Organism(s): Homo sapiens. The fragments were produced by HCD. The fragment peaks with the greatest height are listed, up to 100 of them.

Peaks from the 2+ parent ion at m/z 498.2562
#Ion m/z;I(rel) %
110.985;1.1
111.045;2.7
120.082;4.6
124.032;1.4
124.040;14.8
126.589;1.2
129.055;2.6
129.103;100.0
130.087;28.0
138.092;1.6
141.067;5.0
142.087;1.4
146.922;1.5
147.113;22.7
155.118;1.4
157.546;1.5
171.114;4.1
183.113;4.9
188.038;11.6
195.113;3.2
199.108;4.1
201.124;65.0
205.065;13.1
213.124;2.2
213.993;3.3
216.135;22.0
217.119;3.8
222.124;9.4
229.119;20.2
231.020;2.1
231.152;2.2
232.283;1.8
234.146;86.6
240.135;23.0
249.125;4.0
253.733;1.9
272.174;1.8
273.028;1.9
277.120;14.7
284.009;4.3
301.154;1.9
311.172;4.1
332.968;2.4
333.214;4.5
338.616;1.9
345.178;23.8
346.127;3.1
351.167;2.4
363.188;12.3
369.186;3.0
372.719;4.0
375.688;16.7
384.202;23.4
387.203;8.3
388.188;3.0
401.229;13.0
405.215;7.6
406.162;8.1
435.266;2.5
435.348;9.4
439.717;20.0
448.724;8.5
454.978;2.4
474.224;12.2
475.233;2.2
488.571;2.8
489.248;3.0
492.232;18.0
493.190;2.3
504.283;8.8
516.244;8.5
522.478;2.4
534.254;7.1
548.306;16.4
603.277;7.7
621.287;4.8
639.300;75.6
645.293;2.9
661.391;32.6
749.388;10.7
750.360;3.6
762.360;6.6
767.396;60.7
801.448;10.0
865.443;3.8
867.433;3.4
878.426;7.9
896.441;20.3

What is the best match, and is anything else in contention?
VEKFEESK, probability 99%

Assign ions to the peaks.
147.113 (y1), 234.146 (y2), 363.188 (y3), 492.232 (y4), 639.300 (y5), 767.396 (y6), 384.202 (y6(2+)), 896.441 (y7), 448.724 (y7(2+)), 229.119 (b2), 504.283 (b4), 129.103 (y1-H2O), 130.087 (y1-NH3), 216.135 (y2-H2O), 217.119 (y2-NH3), 345.178 (y3-H2O), 474.224 (y4-H2O), 621.287 (y5-H2O), 749.388 (y6-H2O), 375.688 (y6-NH3(2+)), 878.426 (y7-H2O), 439.717 (y7-H2O(2+)), 201.124 (a2), 489.248 (p-H2O(2+)), 249.125 (FE-CO internal), 277.120 (FE internal), 346.127 (EES internal), 387.203 (EKF-H2O internal), 405.215 (EKF internal), 406.162 (FEE internal), 534.254 (EKFE internal), 120.082 (imm F)